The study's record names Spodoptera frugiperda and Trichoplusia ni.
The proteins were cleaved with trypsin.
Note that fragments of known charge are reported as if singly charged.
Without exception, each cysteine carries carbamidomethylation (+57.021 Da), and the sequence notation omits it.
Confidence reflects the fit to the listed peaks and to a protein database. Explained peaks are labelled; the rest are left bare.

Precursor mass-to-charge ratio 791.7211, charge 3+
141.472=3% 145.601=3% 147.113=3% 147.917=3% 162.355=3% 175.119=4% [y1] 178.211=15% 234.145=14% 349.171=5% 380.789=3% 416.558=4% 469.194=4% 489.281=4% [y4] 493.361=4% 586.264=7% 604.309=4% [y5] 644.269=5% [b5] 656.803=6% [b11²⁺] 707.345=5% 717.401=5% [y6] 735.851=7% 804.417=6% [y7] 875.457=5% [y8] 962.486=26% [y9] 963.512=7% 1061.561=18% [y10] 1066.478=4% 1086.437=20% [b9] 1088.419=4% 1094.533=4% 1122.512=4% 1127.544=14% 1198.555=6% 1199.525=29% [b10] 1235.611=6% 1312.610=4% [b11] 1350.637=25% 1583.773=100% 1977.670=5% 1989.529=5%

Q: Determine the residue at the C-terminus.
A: R = arginine.

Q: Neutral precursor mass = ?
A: By the relation M = (m/z − 1.00728) × 3, M is 2372.141 Da.

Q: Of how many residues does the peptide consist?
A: Peptide length = 21 residues.

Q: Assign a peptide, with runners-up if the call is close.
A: CAQFHPTEDLLVSASLDQSVR - 0.99

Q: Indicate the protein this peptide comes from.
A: Coatomer subunit alpha (LOC118270806, A0A9R0DV21, Spodoptera frugiperda), residues 140 to 160 (not unique: other genes encoding it, 2).

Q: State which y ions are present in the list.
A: y1, y4, y5, y6, y7, y8, y9 and y10.